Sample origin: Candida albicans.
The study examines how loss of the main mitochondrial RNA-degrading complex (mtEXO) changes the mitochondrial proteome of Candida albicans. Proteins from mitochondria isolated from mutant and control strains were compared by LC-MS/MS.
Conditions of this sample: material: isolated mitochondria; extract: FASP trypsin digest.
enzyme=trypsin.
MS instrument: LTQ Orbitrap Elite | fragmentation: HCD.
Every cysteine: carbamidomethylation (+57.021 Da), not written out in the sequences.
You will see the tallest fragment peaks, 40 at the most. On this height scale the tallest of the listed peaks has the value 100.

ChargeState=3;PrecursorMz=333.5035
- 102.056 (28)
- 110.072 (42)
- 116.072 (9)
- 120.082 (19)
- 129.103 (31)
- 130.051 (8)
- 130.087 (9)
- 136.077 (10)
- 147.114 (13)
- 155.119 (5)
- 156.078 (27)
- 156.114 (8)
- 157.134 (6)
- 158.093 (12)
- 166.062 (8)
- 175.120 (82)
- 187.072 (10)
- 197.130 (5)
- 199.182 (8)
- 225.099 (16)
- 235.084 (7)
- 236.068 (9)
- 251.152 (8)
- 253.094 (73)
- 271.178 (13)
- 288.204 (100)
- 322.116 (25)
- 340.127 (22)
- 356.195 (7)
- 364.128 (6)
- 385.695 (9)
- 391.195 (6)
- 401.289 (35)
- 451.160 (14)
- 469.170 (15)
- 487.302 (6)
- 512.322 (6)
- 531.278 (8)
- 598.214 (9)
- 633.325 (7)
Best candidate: DHSEELIR, very strong, 99%
Modifications: none
Theoretical neutral mass: 997.4829 Da
Error: +5.8 ppm
Matched intensity: 67%
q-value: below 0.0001
Protein: tRNA threonylcarbamoyladenosine dehydratase (HMA1, A0A1D8PG18)
Stretches of unproven order: D1-H2
Interpreted peaks: {"102.06": "imm. E", "110.07": "imm. H", "158.09": "y1-NH3", "175.12": "y1", "225.10": "a2", "253.09": "b2", "271.18": "y2-NH3", "288.20": "y2", "322.12": "b3-H2O", "340.13": "b3", "401.29": "y3", "451.16": "b4-H2O", "469.17": "b4", "512.32": "y4-H2O", "598.21": "b5"}